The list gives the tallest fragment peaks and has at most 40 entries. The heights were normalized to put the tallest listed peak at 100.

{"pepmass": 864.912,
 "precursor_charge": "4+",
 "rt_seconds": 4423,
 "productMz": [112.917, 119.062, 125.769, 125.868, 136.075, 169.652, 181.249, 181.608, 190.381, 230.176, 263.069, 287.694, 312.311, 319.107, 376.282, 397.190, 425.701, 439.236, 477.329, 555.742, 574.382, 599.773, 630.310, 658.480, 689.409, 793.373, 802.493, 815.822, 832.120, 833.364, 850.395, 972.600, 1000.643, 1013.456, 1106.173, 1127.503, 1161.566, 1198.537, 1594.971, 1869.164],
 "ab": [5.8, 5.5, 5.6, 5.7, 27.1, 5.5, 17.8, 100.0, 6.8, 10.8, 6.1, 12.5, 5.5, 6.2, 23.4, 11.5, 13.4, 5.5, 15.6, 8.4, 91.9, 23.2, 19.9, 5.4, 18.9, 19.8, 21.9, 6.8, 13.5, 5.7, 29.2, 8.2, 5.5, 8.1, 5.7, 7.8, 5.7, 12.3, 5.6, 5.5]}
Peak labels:
mz,ion
376.282,y1
477.329,y2
574.382,y3
287.694,y3++
689.409,y4
802.493,y5
972.600,y7
630.310,b5
793.373,b6
850.395,b7
1013.456,b8
1127.503,b9
1198.537,b10
833.364,b7-NH3
263.069,int. DM[Oxidation]
319.107,int. GNM[Oxidation]
136.075,Imm-Y
Top hit: [TMT6plex]-GGDGNYGYNAATEEYGNM[Oxidation]IDM[Oxidation]GILDPTK[TMT6plex] - 90%
Theoretical neutral mass: 3455.5903 Da; Cleavages seen: 12 of 27; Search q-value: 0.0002; Source protein: Chaperonin GroEL (groEL, P0A6F7); Location: 471-498; Protein's organism: Escherichia coli

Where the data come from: Origin (species): Escherichia coli. Experimental condition: strain: DH5-alpha; material: cell lysate digest; medium: LB broth. Protein digestion was performed with trypsin. Fragment spectra were generated by HCD and measured on Orbitrap Fusion.